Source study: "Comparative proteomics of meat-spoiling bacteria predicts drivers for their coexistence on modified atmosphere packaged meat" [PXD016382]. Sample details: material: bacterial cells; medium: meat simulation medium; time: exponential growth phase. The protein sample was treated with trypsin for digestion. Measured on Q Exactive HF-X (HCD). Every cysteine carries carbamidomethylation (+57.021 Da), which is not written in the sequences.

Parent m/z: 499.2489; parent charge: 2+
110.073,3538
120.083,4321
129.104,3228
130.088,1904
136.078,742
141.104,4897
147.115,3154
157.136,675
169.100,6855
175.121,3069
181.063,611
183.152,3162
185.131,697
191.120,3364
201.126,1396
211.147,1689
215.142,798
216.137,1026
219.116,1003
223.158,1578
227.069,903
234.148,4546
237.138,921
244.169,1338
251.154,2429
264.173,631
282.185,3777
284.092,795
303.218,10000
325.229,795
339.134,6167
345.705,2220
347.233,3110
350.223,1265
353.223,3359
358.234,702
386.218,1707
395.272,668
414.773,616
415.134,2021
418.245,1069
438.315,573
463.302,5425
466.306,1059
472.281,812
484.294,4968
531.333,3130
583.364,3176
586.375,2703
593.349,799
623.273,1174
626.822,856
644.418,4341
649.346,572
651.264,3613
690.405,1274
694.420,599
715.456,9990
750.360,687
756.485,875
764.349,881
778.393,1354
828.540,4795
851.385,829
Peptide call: (pyro)-QDGMVHISK, high, 99%
Mods: cyclisation to pyroglutamate on the N-terminus; Precursor error: +13.4 ppm; Share of listed intensity explained: 28%; Bonds covered: 7 of 8; Measured neutral mass: 996.483 Da
What each peak is: imm(H) (110.073), y1-18 (129.104), y1-17 (130.088), y1 (147.115), y2-18 (216.137), b2 (227.069), y2 (234.148), b3 (284.092), y3 (347.233), VHI internal (350.223), y7^2 (386.218), b4 (415.134), y4 (484.294), y5 (583.364), a6 (623.273), b6 (651.264), b7 (764.349), b8 (851.385)